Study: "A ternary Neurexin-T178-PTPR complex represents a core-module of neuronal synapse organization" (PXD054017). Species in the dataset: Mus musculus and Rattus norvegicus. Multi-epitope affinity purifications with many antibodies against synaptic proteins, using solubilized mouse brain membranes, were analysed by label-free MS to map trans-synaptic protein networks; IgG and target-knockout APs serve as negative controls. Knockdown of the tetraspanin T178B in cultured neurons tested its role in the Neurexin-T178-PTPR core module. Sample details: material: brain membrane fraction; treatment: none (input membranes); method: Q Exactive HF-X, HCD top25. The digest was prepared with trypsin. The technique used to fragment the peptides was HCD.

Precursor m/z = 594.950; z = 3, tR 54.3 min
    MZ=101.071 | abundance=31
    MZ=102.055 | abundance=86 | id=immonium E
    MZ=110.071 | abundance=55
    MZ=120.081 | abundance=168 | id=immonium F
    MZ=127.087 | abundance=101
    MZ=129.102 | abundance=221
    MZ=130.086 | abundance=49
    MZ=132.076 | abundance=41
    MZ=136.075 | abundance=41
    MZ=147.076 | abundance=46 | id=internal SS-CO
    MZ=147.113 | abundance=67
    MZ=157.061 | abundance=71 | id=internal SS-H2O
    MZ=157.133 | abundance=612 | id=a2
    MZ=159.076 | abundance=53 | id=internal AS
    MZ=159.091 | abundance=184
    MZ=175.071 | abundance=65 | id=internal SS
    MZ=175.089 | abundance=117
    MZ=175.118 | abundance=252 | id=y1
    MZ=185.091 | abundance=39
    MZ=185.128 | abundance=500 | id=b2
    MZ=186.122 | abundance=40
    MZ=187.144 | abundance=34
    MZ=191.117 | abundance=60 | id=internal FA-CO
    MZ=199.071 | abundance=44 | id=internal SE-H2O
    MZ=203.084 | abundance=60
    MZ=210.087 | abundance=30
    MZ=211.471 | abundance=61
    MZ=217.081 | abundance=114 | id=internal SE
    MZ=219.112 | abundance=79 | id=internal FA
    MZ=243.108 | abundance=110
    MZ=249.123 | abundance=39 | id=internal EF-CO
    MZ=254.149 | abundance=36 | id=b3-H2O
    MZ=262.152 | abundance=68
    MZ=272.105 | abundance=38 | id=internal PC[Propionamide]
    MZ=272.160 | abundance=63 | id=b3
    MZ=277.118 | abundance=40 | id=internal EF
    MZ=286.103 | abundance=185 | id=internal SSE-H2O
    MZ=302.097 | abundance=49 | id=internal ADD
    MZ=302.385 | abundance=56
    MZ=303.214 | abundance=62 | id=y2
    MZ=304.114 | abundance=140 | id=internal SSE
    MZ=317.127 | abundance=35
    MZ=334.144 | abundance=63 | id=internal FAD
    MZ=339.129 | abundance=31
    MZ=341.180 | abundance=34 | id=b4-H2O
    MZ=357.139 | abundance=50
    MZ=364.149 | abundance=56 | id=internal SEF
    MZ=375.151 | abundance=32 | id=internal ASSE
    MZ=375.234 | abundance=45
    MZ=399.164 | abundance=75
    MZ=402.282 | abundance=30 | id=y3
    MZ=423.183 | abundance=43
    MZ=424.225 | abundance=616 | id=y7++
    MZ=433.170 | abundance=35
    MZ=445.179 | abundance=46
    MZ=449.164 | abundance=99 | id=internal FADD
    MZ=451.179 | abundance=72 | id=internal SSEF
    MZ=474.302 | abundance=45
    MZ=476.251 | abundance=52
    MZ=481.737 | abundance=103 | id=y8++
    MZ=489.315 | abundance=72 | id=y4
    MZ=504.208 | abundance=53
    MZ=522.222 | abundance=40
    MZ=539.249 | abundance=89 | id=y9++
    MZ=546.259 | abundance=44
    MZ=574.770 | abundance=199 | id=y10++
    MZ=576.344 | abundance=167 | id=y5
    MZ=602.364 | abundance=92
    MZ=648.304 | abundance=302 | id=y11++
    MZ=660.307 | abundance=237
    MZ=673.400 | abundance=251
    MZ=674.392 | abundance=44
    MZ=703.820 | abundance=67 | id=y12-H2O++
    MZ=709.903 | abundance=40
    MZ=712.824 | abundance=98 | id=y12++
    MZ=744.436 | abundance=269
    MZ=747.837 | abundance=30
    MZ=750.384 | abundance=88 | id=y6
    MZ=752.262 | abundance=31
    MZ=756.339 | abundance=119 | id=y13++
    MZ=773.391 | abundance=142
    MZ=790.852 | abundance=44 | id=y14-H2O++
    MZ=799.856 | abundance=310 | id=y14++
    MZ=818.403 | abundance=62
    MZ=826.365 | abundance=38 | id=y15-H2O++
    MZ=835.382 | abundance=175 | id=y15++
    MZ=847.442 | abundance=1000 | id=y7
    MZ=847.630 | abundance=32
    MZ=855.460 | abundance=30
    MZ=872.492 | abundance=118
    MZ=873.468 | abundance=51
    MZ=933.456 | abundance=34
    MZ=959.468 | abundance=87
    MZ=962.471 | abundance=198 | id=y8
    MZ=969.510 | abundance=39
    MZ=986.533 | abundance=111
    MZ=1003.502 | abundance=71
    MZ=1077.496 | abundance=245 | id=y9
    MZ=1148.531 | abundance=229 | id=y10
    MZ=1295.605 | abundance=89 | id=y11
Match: IASSEFADDPC[Propionamide]SSVKR, 90%
Modified residues: propionamide on C11 | Formula: C74H119N21O28S | Calculated monoisotopic mass: 1781.8254 Da | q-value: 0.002 | Neutral mass: 1781.828 Da | Order taken from the database: none